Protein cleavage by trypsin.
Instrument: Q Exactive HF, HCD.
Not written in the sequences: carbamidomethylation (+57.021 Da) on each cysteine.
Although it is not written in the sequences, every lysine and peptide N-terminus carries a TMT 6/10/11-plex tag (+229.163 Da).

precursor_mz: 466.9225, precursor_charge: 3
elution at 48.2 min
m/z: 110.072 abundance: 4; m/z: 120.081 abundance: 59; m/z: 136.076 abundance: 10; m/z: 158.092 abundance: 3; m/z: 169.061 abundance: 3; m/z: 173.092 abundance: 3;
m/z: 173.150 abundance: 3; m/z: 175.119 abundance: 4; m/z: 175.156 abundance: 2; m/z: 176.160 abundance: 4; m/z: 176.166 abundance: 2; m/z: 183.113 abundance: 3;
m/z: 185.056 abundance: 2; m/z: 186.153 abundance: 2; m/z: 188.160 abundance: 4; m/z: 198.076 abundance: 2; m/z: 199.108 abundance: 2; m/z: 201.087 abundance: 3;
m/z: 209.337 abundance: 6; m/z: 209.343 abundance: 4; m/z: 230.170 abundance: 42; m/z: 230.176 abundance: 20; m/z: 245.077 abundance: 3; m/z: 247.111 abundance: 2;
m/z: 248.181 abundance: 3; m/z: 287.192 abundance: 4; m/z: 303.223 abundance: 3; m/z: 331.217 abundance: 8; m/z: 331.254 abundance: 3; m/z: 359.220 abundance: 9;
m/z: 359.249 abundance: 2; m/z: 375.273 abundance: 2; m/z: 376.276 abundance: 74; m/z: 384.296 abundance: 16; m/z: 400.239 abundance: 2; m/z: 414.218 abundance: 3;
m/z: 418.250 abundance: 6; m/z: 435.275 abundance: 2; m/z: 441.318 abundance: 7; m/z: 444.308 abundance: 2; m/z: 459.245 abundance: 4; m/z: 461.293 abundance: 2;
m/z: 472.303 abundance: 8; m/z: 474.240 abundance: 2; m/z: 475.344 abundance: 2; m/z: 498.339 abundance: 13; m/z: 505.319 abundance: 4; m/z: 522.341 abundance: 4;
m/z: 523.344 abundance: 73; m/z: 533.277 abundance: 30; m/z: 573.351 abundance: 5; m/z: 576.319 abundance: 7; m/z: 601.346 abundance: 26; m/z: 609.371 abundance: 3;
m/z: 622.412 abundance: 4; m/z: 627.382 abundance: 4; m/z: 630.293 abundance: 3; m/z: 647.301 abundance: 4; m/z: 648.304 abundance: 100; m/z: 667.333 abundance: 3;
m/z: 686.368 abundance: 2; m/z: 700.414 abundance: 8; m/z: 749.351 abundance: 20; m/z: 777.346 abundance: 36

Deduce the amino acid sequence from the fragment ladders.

The precursor at m/z 466.9225 with charge 3+ has a neutral mass of 1397.746 Da.

In the y series, reading runs from the C-terminus and begins at water plus a proton (19.018):
y1 376.276: +357.258 = K(+229.16)
y2 523.344: +147.068 = F
y3 622.412: +99.068 = V
Final y -> MH+: 776.34 = an unresolved gap

b ladder, starting at 1.007 for a proton, read from the N-terminus:
b1 331.217: +330.210 = T with the terminal +229.16
b2 418.250: +87.033 = S
b3 533.277: +115.027 = D
b4 648.304: +115.027 = D
b5 777.346: +129.042 = E
Delta mass, final b ion to full peptide (MH+ minus water): 603.40 = an unresolved gap

The peptide TSDDEVFK is the match, with a theoretical mass of 1397.744 Da.

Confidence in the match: confident
Marked peaks: y_1 376.276, y_2 523.344, y_3 622.412, b_1 331.217, b_2 418.250, b_3 533.277, b_4 648.304, b_5 777.346, y_1-NH3 359.249, b_2-H2O 400.239, b_4-H2O 630.293, a_1 303.223, a_5 749.351, DE internal 245.077, imm. F 120.081, intact tag 230.170